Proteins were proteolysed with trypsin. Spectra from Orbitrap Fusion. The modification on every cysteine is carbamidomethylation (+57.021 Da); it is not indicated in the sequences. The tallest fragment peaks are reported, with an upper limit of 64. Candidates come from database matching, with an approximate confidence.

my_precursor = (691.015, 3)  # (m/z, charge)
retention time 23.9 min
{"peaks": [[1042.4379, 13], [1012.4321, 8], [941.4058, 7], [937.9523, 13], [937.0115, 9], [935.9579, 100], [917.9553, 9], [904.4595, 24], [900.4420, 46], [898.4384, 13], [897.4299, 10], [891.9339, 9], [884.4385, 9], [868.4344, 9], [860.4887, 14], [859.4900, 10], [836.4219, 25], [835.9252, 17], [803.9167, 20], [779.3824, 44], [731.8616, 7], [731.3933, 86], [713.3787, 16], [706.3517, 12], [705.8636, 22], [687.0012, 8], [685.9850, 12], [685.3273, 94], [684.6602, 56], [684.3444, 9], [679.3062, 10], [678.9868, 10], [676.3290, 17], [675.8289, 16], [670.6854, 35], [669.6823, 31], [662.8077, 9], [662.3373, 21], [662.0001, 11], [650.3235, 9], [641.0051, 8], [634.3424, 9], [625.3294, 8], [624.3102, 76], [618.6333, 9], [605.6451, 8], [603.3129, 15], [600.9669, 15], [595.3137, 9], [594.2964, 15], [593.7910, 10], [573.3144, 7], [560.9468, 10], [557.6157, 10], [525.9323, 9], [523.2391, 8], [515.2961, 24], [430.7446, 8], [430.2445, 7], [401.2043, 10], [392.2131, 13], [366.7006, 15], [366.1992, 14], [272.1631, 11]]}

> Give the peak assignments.
392.2131: y4, 634.3424: y6 +EI, 731.3933: y7 +P, 366.1992: y7^2, 859.4900: y8 +K, 430.2445: y8^2, 515.2961: y10^2 +VA, 705.8636: y13^2 +HED, 779.3824: y14^2 +M[+15.9949], 835.9252: y15^2 +L, 900.4420: y16^2 +E, 935.9579: y17^2 +A, 624.3102: y17^3, 272.1631: b3 +SLA, 401.2043: b4 +E, 1042.4379: b9, 713.3787: y7-H2O, 891.9339: y16-NH3^2, 669.6823: parent-CH4SO^3, 836.4219: y15^2 M+1

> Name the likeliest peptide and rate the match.
SLAELM[+15.9949]HEDVAKPEITGSK
Conf.: near certain
Alternatives: nothing close